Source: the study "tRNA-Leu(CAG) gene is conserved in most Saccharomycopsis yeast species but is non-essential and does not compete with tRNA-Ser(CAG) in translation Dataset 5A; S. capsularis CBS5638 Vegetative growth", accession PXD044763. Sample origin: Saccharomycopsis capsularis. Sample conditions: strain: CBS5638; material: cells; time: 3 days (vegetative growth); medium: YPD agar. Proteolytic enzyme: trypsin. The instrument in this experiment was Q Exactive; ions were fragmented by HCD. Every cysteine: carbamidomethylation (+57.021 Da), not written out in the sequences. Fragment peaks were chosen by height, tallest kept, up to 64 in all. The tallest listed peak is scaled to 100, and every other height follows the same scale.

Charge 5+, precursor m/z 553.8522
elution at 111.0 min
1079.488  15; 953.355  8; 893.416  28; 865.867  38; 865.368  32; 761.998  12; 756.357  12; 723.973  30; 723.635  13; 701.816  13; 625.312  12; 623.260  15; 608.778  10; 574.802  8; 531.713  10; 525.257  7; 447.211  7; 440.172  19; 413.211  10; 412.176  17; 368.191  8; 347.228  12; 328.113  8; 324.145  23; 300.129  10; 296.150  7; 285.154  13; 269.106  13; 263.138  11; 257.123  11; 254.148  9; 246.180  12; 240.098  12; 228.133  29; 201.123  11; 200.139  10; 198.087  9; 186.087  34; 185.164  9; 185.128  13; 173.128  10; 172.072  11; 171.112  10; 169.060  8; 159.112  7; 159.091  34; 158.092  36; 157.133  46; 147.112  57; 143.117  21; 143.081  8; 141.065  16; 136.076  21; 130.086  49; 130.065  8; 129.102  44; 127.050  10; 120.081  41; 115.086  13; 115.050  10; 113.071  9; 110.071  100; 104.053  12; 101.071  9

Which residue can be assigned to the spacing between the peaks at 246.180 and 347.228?
gap=101.048; residue=threonine (T); residue mass=101.048

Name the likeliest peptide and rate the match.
{"GGINAALGNMHPDDWHWHMYDTVK": "high"}

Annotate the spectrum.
{"Imm-M": 104.05, "Imm-H": 110.07, "b2": 115.05, "int(AA-CO)": 115.09, "y1-H2O": 129.10, "y1-NH3": 130.09, "Imm-Y": 136.08, "int(AA)": 143.08, "int(GI-CO)": 143.12, "y1": 147.11, "int(AL-CO)": 157.13, "int(NA-CO)": 158.09, "Imm-W": 159.09, "int(GI)": 171.11, "int(GN)": 172.07, "int(TV-CO)": 173.13, "int(AL)": 185.13, "int(NA)": 186.09, "a3": 200.14, "int(TV)": 201.12, "b3": 228.13, "y2": 246.18, "int(NAA)": 257.12, "int(MH)": 269.11, "int(GIN)": 285.15, "int(WH-CO)": 296.15, "int(WH)": 324.15, "int(PDD)": 328.11, "y3": 347.23, "b5": 413.21, "y7²⁺": 447.21, "y9²⁺": 608.78, "y5": 625.31, "y10²⁺": 701.82, "y17³⁺": 723.64, "y17³⁺ M+1": 723.97, "y6": 756.36, "y13²⁺": 865.37, "y13²⁺ M+1": 865.87, "y7": 893.42, "y8": 1079.49}

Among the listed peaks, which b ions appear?
b2, b3 and b5.

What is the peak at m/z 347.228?
The signal at m/z 347.228 corresponds to y3, namely the last 3 residues (TVK), charge 1+.

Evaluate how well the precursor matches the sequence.
The calculated m/z comes out at 553.8528, for an error of -1.0 ppm.